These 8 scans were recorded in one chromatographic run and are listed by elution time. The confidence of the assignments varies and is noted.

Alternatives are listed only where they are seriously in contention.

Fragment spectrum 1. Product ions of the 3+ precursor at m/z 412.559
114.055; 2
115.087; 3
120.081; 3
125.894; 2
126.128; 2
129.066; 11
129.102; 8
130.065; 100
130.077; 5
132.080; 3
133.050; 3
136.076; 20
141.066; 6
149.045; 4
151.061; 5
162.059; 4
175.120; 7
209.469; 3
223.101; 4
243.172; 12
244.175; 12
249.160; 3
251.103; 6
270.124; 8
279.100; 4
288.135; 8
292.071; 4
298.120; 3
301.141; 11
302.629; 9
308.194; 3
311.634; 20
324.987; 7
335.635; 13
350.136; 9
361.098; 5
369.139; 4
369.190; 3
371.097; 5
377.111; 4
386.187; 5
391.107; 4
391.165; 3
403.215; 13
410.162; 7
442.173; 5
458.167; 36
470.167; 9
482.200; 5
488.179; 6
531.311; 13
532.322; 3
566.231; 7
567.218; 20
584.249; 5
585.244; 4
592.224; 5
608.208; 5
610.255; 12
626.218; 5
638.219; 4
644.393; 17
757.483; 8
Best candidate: GAADYLIKPMR selected as M+1
Estimated probability: 99%
Interpreted peaks:
114.055; 2 (n/a)
115.087; 3 (n/a)
120.081; 3 (n/a)
125.894; 2 (n/a)
126.128; 2 (n/a)
129.066; 11 (b2)
129.102; 8 (n/a)
130.065; 100 (n/a)
130.077; 5 (n/a)
132.080; 3 (n/a)
133.050; 3 (n/a)
136.076; 20 (Imm-Y)
141.066; 6 (n/a)
149.045; 4 (n/a)
151.061; 5 (n/a)
162.059; 4 (n/a)
175.120; 7 (y1)
209.469; 3 (n/a)
223.101; 4 (n/a)
243.172; 12 (n/a)
244.175; 12 (n/a)
249.160; 3 (n/a)
251.103; 6 (n/a)
270.124; 8 (n/a)
279.100; 4 (n/a)
288.135; 8 (n/a)
292.071; 4 (n/a)
298.120; 3 (n/a)
301.141; 11 (n/a)
302.629; 9 (n/a)
308.194; 3 (n/a)
311.634; 20 (n/a)
324.987; 7 (n/a)
335.635; 13 (n/a)
350.136; 9 (n/a)
361.098; 5 (n/a)
369.139; 4 (n/a)
369.190; 3 (n/a)
371.097; 5 (n/a)
377.111; 4 (n/a)
386.187; 5 (y3-NH3)
391.107; 4 (n/a)
391.165; 3 (n/a)
403.215; 13 (y3)
410.162; 7 (n/a)
442.173; 5 (n/a)
458.167; 36 (n/a)
470.167; 9 (n/a)
482.200; 5 (n/a)
488.179; 6 (n/a)
531.311; 13 (y4)
532.322; 3 (n/a)
566.231; 7 (n/a)
567.218; 20 (n/a)
584.249; 5 (n/a)
585.244; 4 (n/a)
592.224; 5 (n/a)
608.208; 5 (n/a)
610.255; 12 (n/a)
626.218; 5 (n/a)
638.219; 4 (n/a)
644.393; 17 (y5)
757.483; 8 (y6)

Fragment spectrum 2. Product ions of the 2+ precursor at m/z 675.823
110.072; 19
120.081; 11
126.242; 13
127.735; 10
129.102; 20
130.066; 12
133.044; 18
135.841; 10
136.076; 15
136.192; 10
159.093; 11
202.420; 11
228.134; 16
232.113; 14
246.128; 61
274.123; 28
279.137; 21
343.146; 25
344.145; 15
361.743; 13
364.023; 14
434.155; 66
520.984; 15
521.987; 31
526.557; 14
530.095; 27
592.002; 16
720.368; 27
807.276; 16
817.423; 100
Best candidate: C(+57.02)LC(+57.02)VPPGTFGNK selected as M+1
Estimated probability: 80%
Interpreted peaks:
110.072; 19 (n/a)
120.081; 11 (Imm-F)
126.242; 13 (n/a)
127.735; 10 (n/a)
129.102; 20 (y1-H2O)
130.066; 12 (n/a)
133.044; 18 (a1)
135.841; 10 (n/a)
136.076; 15 (n/a)
136.192; 10 (n/a)
159.093; 11 (n/a)
202.420; 11 (n/a)
228.134; 16 (n/a)
232.113; 14 (n/a)
246.128; 61 (a2)
274.123; 28 (b2)
279.137; 21 (n/a)
343.146; 25 (n/a)
344.145; 15 (n/a)
361.743; 13 (n/a)
364.023; 14 (n/a)
434.155; 66 (b3)
520.984; 15 (n/a)
521.987; 31 (n/a)
526.557; 14 (n/a)
530.095; 27 (n/a)
592.002; 16 (n/a)
720.368; 27 (y7)
807.276; 16 (n/a)
817.423; 100 (y8)

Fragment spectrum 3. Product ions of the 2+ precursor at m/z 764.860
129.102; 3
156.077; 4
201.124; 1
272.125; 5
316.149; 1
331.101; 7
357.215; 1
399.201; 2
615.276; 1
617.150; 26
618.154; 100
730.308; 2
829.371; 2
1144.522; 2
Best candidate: VGDISDIVDTDSGVH
Estimated probability: 90%
Interpreted peaks:
129.102; 3 (a2)
156.077; 4 (y1)
201.124; 1 (n/a)
272.125; 5 (b3)
316.149; 1 (n/a)
331.101; 7 (n/a)
357.215; 1 (n/a)
399.201; 2 (y4)
615.276; 1 (y6)
617.150; 26 (n/a)
618.154; 100 (n/a)
730.308; 2 (y7)
829.371; 2 (y8)
1144.522; 2 (y11)

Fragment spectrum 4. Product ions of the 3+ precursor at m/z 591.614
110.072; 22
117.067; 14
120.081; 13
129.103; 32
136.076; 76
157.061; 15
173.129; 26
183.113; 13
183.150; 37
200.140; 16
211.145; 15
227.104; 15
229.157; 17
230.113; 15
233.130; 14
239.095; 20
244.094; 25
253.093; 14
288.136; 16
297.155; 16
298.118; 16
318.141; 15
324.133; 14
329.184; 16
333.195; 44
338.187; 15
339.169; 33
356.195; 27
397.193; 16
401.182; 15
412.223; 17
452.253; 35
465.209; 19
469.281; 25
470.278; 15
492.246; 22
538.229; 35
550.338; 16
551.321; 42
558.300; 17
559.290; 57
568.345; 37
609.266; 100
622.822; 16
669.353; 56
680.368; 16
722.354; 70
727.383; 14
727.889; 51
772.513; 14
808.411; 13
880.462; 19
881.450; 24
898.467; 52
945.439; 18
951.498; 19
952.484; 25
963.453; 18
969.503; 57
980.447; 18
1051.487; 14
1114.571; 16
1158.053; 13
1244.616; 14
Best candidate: (+57.02)-DLHDAIASGNYPEWK
Estimated probability: 45%
Next best: DLH(+57.02)DAIASGNYPEWK [25%]
Interpreted peaks (best match):
110.072; 22 (Imm-H)
117.067; 14 (n/a)
120.081; 13 (n/a)
129.103; 32 (y1-H2O)
136.076; 76 (Imm-Y)
157.061; 15 (n/a)
173.129; 26 (n/a)
183.113; 13 (n/a)
183.150; 37 (n/a)
200.140; 16 (n/a)
211.145; 15 (n/a)
227.104; 15 (n/a)
229.157; 17 (n/a)
230.113; 15 (n/a)
233.130; 14 (n/a)
239.095; 20 (n/a)
244.094; 25 (n/a)
253.093; 14 (n/a)
288.136; 16 (n/a)
297.155; 16 (n/a)
298.118; 16 (n/a)
318.141; 15 (n/a)
324.133; 14 (int HDA)
329.184; 16 (int IASG)
333.195; 44 (y2)
338.187; 15 (n/a)
339.169; 33 (n/a)
356.195; 27 (n/a)
397.193; 16 (n/a)
401.182; 15 (n/a)
412.223; 17 (n/a)
452.253; 35 (n/a)
465.209; 19 (n/a)
469.281; 25 (n/a)
470.278; 15 (n/a)
492.246; 22 (n/a)
538.229; 35 (b4)
550.338; 16 (n/a)
551.321; 42 (n/a)
558.300; 17 (n/a)
559.290; 57 (y4)
568.345; 37 (n/a)
609.266; 100 (b5)
622.822; 16 (n/a)
669.353; 56 (n/a)
680.368; 16 (n/a)
722.354; 70 (b6)
727.383; 14 (n/a)
727.889; 51 (n/a)
772.513; 14 (n/a)
808.411; 13 (n/a)
880.462; 19 (n/a)
881.450; 24 (n/a)
898.467; 52 (n/a)
945.439; 18 (n/a)
951.498; 19 (n/a)
952.484; 25 (n/a)
963.453; 18 (n/a)
969.503; 57 (n/a)
980.447; 18 (y8)
1051.487; 14 (b10)
1114.571; 16 (n/a)
1158.053; 13 (n/a)
1244.616; 14 (n/a)

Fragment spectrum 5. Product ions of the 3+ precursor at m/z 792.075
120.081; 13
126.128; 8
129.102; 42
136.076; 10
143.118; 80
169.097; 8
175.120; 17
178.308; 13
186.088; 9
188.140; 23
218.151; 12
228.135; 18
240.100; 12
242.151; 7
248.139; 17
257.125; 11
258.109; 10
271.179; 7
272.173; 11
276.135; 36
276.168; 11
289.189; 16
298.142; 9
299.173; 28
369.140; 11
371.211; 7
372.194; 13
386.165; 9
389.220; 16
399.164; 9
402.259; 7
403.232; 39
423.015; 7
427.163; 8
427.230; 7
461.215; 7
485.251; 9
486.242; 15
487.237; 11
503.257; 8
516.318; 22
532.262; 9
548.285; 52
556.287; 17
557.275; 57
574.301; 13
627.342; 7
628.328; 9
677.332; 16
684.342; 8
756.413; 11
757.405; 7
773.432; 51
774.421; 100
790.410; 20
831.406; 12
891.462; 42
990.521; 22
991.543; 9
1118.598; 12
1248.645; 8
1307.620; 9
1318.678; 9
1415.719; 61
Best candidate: (+57.02)-LQQEQFKPAEQVTLEPFER
Estimated probability: 75%
Interpreted peaks:
120.081; 13 (Imm-F)
126.128; 8 (n/a)
129.102; 42 (n/a)
136.076; 10 (n/a)
143.118; 80 (a1)
169.097; 8 (n/a)
175.120; 17 (y1)
178.308; 13 (n/a)
186.088; 9 (n/a)
188.140; 23 (n/a)
218.151; 12 (n/a)
228.135; 18 (n/a)
240.100; 12 (n/a)
242.151; 7 (n/a)
248.139; 17 (n/a)
257.125; 11 (n/a)
258.109; 10 (n/a)
271.179; 7 (a2)
272.173; 11 (n/a)
276.135; 36 (n/a)
276.168; 11 (n/a)
289.189; 16 (n/a)
298.142; 9 (int PAE)
299.173; 28 (b2)
369.140; 11 (n/a)
371.211; 7 (n/a)
372.194; 13 (n/a)
386.165; 9 (n/a)
389.220; 16 (n/a)
399.164; 9 (n/a)
402.259; 7 (n/a)
403.232; 39 (n/a)
423.015; 7 (n/a)
427.163; 8 (n/a)
427.230; 7 (b3)
461.215; 7 (n/a)
485.251; 9 (n/a)
486.242; 15 (n/a)
487.237; 11 (n/a)
503.257; 8 (n/a)
516.318; 22 (n/a)
532.262; 9 (n/a)
548.285; 52 (y4)
556.287; 17 (n/a)
557.275; 57 (n/a)
574.301; 13 (n/a)
627.342; 7 (n/a)
628.328; 9 (n/a)
677.332; 16 (y5)
684.342; 8 (b5)
756.413; 11 (n/a)
757.405; 7 (n/a)
773.432; 51 (n/a)
774.421; 100 (n/a)
790.410; 20 (y6)
831.406; 12 (b6)
891.462; 42 (y7)
990.521; 22 (y8)
991.543; 9 (n/a)
1118.598; 12 (y9)
1248.645; 8 (n/a)
1307.620; 9 (n/a)
1318.678; 9 (y11)
1415.719; 61 (y12)

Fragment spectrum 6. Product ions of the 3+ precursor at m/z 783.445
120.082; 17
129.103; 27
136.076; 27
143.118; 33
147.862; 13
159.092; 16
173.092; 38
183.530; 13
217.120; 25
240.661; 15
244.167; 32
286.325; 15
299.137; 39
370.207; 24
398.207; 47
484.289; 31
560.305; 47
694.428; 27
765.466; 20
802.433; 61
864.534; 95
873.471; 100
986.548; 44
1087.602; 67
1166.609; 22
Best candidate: (+57.02)-IGKQPIAVPSNVTIALEGQDLK
Estimated probability: 35%
Interpreted peaks:
120.082; 17 (n/a)
129.103; 27 (y1-H2O)
136.076; 27 (n/a)
143.118; 33 (a1)
147.862; 13 (n/a)
159.092; 16 (n/a)
173.092; 38 (n/a)
183.530; 13 (n/a)
217.120; 25 (n/a)
240.661; 15 (n/a)
244.167; 32 (n/a)
286.325; 15 (n/a)
299.137; 39 (int PSN)
370.207; 24 (n/a)
398.207; 47 (int VPSN)
484.289; 31 (b4)
560.305; 47 (y5)
694.428; 27 (b6)
765.466; 20 (b7)
802.433; 61 (y7)
864.534; 95 (b8)
873.471; 100 (y8)
986.548; 44 (y9)
1087.602; 67 (y10)
1166.609; 22 (n/a)

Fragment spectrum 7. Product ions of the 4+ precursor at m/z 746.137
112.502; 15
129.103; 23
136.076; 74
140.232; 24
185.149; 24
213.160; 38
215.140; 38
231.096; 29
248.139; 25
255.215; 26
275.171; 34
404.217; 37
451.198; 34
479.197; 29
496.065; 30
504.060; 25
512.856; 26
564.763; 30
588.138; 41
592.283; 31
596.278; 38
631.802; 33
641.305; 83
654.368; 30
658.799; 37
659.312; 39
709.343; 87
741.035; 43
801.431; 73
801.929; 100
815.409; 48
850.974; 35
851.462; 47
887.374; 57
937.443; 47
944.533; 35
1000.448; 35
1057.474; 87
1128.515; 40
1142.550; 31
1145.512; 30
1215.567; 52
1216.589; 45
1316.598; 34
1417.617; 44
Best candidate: LTEDHIPMLTEVLGDEDKAKEVIEAGK selected as M+1
Estimated probability: 90%
Interpreted peaks:
112.502; 15 (n/a)
129.103; 23 (y1-H2O)
136.076; 74 (n/a)
140.232; 24 (n/a)
185.149; 24 (n/a)
213.160; 38 (n/a)
215.140; 38 (b2)
231.096; 29 (n/a)
248.139; 25 (n/a)
255.215; 26 (n/a)
275.171; 34 (y3)
404.217; 37 (y4)
451.198; 34 (n/a)
479.197; 29 (n/a)
496.065; 30 (n/a)
504.060; 25 (n/a)
512.856; 26 (n/a)
564.763; 30 (n/a)
588.138; 41 (n/a)
592.283; 31 (n/a)
596.278; 38 (b5)
631.802; 33 (b11-H2O(2+))
641.305; 83 (n/a)
654.368; 30 (n/a)
658.799; 37 (n/a)
659.312; 39 (n/a)
709.343; 87 (b6)
741.035; 43 (n/a)
801.431; 73 (y15(2+))
801.929; 100 (y15(2+) 13C)
815.409; 48 (n/a)
850.974; 35 (n/a)
851.462; 47 (n/a)
887.374; 57 (n/a)
937.443; 47 (b8)
944.533; 35 (y9)
1000.448; 35 (n/a)
1057.474; 87 (n/a)
1128.515; 40 (n/a)
1142.550; 31 (n/a)
1145.512; 30 (n/a)
1215.567; 52 (n/a)
1216.589; 45 (n/a)
1316.598; 34 (n/a)
1417.617; 44 (n/a)

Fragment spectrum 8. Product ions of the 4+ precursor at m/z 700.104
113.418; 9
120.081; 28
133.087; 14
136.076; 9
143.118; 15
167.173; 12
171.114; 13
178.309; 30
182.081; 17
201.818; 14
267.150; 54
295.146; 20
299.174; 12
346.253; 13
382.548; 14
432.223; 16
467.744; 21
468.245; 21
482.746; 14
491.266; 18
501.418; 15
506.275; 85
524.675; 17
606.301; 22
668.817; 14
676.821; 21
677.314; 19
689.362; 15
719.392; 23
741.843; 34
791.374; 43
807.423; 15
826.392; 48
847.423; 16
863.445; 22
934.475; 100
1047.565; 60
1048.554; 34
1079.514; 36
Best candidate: (+57.02)-SPNHLISGALVAVEC(+57.02)IDENSKPSFR
Estimated probability: 20%
Next best: SPNH(+57.02)LISGALVAVEC(+57.02)IDENSKPSFR [15%]
Interpreted peaks (best match):
113.418; 9 (n/a)
120.081; 28 (Imm-F)
133.087; 14 (n/a)
136.076; 9 (n/a)
143.118; 15 (int VA-CO)
167.173; 12 (n/a)
171.114; 13 (int VA)
178.309; 30 (n/a)
182.081; 17 (n/a)
201.818; 14 (n/a)
267.150; 54 (n/a)
295.146; 20 (n/a)
299.174; 12 (n/a)
346.253; 13 (n/a)
382.548; 14 (n/a)
432.223; 16 (b8(2+))
467.744; 21 (b9(2+))
468.245; 21 (b9(2+) 13C)
482.746; 14 (y8(2+))
491.266; 18 (n/a)
501.418; 15 (n/a)
506.275; 85 (y4)
524.675; 17 (n/a)
606.301; 22 (b5)
668.817; 14 (n/a)
676.821; 21 (y11(2+))
677.314; 19 (n/a)
689.362; 15 (n/a)
719.392; 23 (b6)
741.843; 34 (n/a)
791.374; 43 (n/a)
807.423; 15 (n/a)
826.392; 48 (y14(2+))
847.423; 16 (n/a)
863.445; 22 (b8)
934.475; 100 (b9)
1047.565; 60 (b10)
1048.554; 34 (n/a)
1079.514; 36 (y9)

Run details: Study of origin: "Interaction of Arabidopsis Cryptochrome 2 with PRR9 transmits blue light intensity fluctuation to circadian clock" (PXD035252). Species sampled: Arabidopsis thaliana. Proteins were subjected to digestion with trypsin. MS instrument: Orbitrap Fusion Lumos | fragmentation: HCD.